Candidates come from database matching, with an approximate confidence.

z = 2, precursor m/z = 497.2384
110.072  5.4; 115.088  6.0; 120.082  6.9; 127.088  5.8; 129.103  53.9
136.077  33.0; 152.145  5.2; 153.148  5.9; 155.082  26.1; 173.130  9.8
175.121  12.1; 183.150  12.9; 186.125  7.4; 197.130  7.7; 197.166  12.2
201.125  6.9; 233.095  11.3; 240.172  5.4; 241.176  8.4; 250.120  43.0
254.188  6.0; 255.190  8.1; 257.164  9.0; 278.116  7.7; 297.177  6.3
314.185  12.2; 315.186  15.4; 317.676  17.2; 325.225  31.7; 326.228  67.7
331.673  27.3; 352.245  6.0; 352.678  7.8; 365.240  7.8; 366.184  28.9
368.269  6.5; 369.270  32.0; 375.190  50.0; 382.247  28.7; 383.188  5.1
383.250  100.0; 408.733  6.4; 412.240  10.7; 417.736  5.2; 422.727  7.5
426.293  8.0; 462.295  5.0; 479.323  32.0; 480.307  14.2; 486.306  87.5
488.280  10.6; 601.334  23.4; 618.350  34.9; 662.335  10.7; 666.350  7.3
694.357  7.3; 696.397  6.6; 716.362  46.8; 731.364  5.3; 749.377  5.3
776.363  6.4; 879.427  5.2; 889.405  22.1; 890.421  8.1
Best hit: NYDDPLTR (95%)
Share of listed intensity explained: 23%
Marked peaks: 175.121 -> y1; 486.306 -> y4; 601.334 -> y5; 716.362 -> y6; 879.427 -> y7; 278.116 -> b2; 250.120 -> a2; 136.077 -> imm(Y)

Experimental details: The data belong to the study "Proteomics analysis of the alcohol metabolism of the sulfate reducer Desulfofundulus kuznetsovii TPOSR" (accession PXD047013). The sample analysed here came from Desulfofundulus sp. TPOSR. Experimental condition: strain: TPOSR (DSM 110707); genome: GCF_011393055.1; material: cells; time: mid-exponential phase. Protease used: trypsin. The spectra come from Orbitrap Exploris 480, and fragmentation was by HCD.